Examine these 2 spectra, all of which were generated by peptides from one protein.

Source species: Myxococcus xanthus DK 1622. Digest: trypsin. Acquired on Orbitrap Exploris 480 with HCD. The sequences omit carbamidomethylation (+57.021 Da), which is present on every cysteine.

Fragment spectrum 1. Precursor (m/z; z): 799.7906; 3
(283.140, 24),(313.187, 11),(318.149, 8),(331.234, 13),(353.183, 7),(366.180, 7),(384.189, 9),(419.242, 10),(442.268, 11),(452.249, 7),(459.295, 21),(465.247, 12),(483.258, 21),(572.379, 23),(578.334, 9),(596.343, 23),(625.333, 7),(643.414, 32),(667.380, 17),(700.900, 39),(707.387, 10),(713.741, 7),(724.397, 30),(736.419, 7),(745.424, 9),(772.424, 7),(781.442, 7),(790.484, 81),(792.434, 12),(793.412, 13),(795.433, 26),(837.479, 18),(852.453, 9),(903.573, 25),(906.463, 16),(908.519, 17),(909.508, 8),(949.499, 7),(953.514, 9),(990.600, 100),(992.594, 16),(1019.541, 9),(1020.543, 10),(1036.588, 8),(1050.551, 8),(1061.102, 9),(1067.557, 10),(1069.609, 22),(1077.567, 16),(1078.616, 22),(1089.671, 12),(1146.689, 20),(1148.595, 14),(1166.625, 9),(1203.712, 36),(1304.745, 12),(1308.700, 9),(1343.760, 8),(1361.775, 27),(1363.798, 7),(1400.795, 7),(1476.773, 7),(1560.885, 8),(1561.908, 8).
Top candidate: LQPGQTVLAQGTGGVSIFALQLAK, 99%
Peaks accounted for: int. QPG 283.140, int. LAQ 313.187, y3 331.234, int. PGQT 384.189, y4-NH3 442.268, y4 459.295, int. PGQTV 483.258, y5 572.379, int. PGQTVL 596.343, b6 625.333, y6 643.414, b7 724.397, y15-H2O++ 736.419, y15++ 745.424, y16-NH3++ 772.424, y7 790.484, b8 837.479, y8 903.573, b9 908.519, y9 990.600, b10-NH3 1019.541, b10-NH3 M+1 1020.543, b10 1036.588, y22-H2O++ 1069.609, y22++ 1078.616, y10 1089.671, y11 1146.689, y12 1203.712, y13 1304.745, b14 1308.700, y14-H2O 1343.760, y14 1361.775, b16-H2O 1476.773, y16 1560.885

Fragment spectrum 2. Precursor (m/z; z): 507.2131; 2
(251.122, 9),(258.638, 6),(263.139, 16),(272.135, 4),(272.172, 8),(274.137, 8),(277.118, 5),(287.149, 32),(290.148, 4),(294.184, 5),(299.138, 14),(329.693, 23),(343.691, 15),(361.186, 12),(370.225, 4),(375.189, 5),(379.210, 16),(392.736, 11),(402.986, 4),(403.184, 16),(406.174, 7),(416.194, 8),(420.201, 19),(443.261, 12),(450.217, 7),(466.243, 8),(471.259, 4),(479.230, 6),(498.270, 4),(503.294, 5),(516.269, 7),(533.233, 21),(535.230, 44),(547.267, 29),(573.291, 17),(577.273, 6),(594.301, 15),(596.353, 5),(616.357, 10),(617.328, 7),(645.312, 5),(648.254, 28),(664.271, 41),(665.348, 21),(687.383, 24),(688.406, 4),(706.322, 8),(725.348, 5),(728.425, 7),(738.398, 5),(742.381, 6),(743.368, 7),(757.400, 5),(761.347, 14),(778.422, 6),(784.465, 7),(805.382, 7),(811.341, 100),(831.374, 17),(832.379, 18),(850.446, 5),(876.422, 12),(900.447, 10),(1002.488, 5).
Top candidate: AMFEDMNR, 99%
Peaks accounted for: y2-NH3 272.135, y6++ 406.174, y3 420.201, y4 535.230, y5 664.271, y6 811.341
Likely also present: HGAHLGIALDGDADR, 3+, precursor 506.58. Ions: y2 290.148, y3 361.186, b4 403.184, b5 516.269, y5 533.233, b6 573.291, y6 648.254, y7 761.347, y8 832.379, y10 1002.488

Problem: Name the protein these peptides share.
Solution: Oxidoreductase, zinc-binding dehydrogenase family (MXAN_2282, Q1DA20).

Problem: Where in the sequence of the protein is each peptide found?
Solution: LQPGQTVLAQGTGGVSIFALQLAK (158-181), AMFEDMNR (289-296).

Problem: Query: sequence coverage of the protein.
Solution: 32 of 336 residues (10%).